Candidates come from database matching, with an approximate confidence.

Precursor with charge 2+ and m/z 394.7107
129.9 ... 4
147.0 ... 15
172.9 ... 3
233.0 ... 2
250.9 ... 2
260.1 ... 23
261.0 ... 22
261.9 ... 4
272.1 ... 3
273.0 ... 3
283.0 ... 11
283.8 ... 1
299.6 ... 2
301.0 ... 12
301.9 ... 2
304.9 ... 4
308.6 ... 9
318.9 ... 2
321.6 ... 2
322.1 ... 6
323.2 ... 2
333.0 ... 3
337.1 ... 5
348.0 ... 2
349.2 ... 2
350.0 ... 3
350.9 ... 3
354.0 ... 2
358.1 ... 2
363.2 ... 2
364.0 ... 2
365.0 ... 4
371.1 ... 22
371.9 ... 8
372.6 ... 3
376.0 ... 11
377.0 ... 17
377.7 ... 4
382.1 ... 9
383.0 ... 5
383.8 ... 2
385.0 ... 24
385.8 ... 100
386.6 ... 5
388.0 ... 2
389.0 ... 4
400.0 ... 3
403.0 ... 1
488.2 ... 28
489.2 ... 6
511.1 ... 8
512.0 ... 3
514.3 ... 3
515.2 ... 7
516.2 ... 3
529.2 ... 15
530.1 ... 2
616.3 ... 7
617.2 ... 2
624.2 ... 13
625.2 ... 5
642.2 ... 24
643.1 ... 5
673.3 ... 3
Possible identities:
1. NGVEEIK (possible)
Peak assignments: y1 147.0, y2 260.1, b4 400.0, b5 529.2, b6 642.2, y1-NH3 129.9, y3-H2O 371.1, b4-H2O 382.1, b5-H2O 511.1, b6-H2O 624.2, precursor-H2O^2 385.8, b5 iso1 530.1, b6 iso1 643.1

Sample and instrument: Species of origin: Homo sapiens. The proteins were cleaved with trypsin. Recorded on LTQ Orbitrap Velos. Fragment m/z values are accurate only to about 0.5.